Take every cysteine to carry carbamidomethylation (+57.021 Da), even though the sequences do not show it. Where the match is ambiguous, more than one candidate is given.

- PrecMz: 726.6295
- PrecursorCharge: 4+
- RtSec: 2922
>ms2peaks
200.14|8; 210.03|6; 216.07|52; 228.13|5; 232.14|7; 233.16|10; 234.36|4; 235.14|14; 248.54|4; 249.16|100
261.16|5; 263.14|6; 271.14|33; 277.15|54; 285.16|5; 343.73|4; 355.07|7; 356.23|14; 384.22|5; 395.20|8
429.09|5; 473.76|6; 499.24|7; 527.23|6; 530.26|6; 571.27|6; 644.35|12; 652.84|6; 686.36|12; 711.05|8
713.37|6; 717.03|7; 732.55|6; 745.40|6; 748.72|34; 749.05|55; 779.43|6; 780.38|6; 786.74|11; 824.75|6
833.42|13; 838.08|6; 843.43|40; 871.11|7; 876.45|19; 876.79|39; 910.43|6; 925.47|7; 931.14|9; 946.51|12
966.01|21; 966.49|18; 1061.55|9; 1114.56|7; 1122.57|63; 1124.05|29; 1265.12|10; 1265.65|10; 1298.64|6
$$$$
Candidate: IYVGNLPTDVREKDLEDLFYKYGR
Est. probability: 0.90
Theoretical neutral mass: 2902.4865 Da; Mass error: +0.8 ppm; Bonds covered: 10 of 23; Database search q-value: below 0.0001; Organism: Homo sapiens; Stretches of unproven order: I1-Y2, G4-L6, P7-D9, V10-E16, Y20-K21, G23-R24
Fragment annotation: 249.16 is a2+ | 1122.57 is y18++ | 749.05 is y18+++ 13C | 277.15 is b2+ | 843.43 is y21+++ | 876.79 is y22+++ 13C | 748.72 is y18+++ | 271.14 is internal VGN | 966.01 is y15++ | 876.45 is y22+++ | 235.14 is internal YV-CO | 833.42 is y6+ | 686.36 is y5+ | 644.35 is y15+++ | 946.51 is y7+ | 233.16 is internal LF-CO | 1061.55 is y8+ | 200.14 is internal NL-CO | 395.20 is y3+ | 232.14 is y2+ | 263.14 is internal YV | 530.26 is b5-NH3+ | 473.76 is y7++ | 384.22 is internal VGNL | 228.13 is internal NL | 261.16 is internal LF | 285.16 is internal GNL

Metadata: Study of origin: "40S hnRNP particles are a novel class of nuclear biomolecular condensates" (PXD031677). Sampled organism(s): Homo sapiens. The sample was digested using trypsin.